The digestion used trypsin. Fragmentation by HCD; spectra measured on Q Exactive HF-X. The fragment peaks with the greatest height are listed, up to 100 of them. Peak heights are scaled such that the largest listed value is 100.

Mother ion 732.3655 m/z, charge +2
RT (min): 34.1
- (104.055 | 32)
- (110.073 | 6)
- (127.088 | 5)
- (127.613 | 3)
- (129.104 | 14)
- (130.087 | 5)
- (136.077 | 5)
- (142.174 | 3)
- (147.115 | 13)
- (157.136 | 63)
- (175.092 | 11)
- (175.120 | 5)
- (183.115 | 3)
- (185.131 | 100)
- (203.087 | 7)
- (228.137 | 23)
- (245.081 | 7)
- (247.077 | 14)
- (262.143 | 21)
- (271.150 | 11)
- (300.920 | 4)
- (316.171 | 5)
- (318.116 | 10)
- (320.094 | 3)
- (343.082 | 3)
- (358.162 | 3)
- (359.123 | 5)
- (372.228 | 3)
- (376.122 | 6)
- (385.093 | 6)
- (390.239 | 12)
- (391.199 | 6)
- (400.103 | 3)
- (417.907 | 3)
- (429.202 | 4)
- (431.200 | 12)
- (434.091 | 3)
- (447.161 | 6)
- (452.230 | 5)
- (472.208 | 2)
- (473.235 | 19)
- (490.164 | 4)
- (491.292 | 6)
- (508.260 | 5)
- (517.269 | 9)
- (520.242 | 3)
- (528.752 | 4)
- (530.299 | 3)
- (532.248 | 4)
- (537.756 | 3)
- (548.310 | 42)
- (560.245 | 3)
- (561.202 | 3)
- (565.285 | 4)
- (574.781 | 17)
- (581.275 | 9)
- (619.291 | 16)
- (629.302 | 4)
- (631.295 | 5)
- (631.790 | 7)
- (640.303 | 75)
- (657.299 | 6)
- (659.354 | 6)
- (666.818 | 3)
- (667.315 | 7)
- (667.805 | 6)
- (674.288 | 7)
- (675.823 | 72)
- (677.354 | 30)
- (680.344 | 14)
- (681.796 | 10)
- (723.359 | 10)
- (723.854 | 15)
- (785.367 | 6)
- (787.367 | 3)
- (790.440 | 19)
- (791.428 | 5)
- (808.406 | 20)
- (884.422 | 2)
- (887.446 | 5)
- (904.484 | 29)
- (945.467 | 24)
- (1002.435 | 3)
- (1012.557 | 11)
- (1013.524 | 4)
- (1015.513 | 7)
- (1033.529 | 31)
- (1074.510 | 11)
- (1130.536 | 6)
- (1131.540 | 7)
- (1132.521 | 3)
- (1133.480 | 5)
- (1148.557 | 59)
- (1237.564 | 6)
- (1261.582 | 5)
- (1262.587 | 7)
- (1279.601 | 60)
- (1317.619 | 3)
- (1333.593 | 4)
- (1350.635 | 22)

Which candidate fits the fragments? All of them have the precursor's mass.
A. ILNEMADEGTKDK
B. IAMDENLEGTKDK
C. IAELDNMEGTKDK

Select B (IAMDENLEGTKDK). The matched b and y ions number 10 for A, 23 for B and 13 for C.

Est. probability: 0.99
Explained peaks: 185.131 b(2), 640.303 y(11)(2+), 675.823 y(12)(2+), 157.136 a(2), 1279.601 y(11), 1148.557 y(10), 548.310 y(5), 104.055 immonium M, 1033.529 y(9), 677.354 y(6), 904.484 y(8), 228.137 internal-NL, 1350.635 y(12), 262.143 y(2), 790.440 y(7), 574.781 y(10)(2+), 723.854 precursor-17(2+), 129.104 y(1)-18, 247.077 internal-MD, 147.115 y(1), 431.200 b(4), 390.239 y(3), 175.092 internal-AM-28, 723.359 precursor-18(2+), 318.116 internal-AMD, 517.269 y(9)(2+), 667.315 y(12)-17(2+), 1262.587 y(11)-18 M+1, 1015.513 y(9)-18, 674.288 b(6), 245.081 internal-DE, 1131.540 y(10)-17, 631.790 y(11)-17(2+), 203.087 internal-AM, 491.292 y(4), 376.122 internal-MDE, 447.161 internal-AMDE, 1130.536 y(10)-18, 316.171 b(3), 1261.582 y(11)-18, 508.260 y(9)-18(2+), 130.087 y(1)-17, 631.295 y(11)-18(2+), 359.123 internal-DEN, 490.164 internal-MDEN, 532.248 a(5), 787.367 b(7), 530.299 y(5)-18, 1317.619 b(12), 560.245 b(5), 666.818 y(12)-18(2+), 372.228 y(3)-18, 472.208 internal-DENL